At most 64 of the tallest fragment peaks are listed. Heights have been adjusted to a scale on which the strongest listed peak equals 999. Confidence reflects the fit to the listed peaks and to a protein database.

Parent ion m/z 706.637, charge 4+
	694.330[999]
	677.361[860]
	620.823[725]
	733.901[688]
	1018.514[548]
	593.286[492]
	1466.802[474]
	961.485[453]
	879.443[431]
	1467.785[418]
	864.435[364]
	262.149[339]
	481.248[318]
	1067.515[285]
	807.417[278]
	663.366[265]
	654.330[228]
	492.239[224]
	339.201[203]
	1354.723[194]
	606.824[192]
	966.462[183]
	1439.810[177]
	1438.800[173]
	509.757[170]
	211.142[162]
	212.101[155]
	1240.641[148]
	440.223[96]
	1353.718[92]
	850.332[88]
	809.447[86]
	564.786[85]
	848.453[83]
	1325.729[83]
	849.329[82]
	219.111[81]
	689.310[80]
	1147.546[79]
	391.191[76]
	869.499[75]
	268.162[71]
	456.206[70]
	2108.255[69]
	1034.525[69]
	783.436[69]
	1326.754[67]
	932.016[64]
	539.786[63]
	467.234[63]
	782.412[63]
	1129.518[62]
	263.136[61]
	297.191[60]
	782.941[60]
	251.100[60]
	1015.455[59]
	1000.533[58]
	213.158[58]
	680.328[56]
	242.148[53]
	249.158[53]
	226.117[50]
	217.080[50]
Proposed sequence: DTINVHLRAGYIIPLQGPGLTTTESR with an M+1 precursor (prob. 0.85); else other (prob. 0.15)
Monoisotopic mass: 2821.5086 Da
Matched intensity: 70%
Cleavages seen: 14 of 25
Neutral mass: 2822.519 Da (M+1 peak)
Matched peaks: 211.142 -> int(IP); 212.101 -> int(GPG); 217.080 -> b2; 242.148 -> int(LQ); 262.149 -> y2; 268.162 -> int(PGL); 339.201 -> int(PLQ); 391.191 -> y3; 481.248 -> y9²⁺; 492.239 -> y4; 509.757 -> y10²⁺; 564.786 -> y11-H2O²⁺; 593.286 -> y5; 620.823 -> b11²⁺; 677.361 -> b12²⁺; 680.328 -> b6; 694.330 -> y6; 733.901 -> b13²⁺; 782.941 -> y15-H2O²⁺; 783.436 -> y15-NH3²⁺; 807.417 -> y7; 864.435 -> y8; 961.485 -> y9; 1018.514 -> y10; 1240.641 -> b11; 1325.729 -> a12; 1353.718 -> b12; 1354.723 -> b12+i; 1438.800 -> a13; 1439.810 -> a13+i; 1466.802 -> b13

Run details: Biological source: Homo sapiens. Sample conditions: material: urine; method: MStern blot, Q Exactive, 75 min gradient, DDA. The experiment used HCD for fragmentation.